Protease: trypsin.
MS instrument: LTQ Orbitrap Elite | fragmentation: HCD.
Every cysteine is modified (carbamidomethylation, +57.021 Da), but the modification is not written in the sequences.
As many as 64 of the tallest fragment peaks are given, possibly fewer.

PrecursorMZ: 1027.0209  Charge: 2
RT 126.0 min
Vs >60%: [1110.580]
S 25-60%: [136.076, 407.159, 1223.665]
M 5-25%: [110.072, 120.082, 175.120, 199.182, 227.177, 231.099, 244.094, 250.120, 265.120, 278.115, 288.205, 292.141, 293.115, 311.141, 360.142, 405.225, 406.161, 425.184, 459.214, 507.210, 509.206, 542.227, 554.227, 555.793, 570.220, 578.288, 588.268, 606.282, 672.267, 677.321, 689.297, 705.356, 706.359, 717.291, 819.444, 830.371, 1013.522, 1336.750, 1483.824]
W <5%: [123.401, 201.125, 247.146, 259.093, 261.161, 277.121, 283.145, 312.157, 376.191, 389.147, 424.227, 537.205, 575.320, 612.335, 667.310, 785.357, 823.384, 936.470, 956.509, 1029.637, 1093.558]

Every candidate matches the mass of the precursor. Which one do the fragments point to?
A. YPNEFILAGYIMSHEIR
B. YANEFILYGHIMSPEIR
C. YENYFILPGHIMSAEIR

YENYFILPGHIMSAEIR, candidate C. Totals of matched b and y ions: 2 for A, 2 for B and 18 for C.

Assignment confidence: confident
Peak assignments:
mz,ion
175.12,y1+
288.21,y2+
575.32,y5+
706.36,y6+
819.44,y7+
956.51,y8+
1013.52,y9+
1110.58,y10+
555.79,y10++
1223.67,y11+
612.34,y11++
1336.75,y12+
1483.82,y13+
293.12,b2+
407.16,b3+
570.22,b4+
717.29,b5+
830.37,b6+
1093.56,y10-NH3+
389.15,b3-H2O+
265.12,a2+
542.23,a4+
689.30,a5+
199.18,int(IL-CO)
227.18,int(IL)
244.09,int(EN)
250.12,int(NY-CO)
261.16,int(FI)
278.12,int(NY)
283.15,int(YF-CO)
292.14,int(PGH)
311.14,int(YF)
405.23,int(LPGH)
424.23,int(YFI)
425.18,int(NYF)
554.23,int(ENYF)
110.07,H immonium
120.08,F immonium
136.08,Y immonium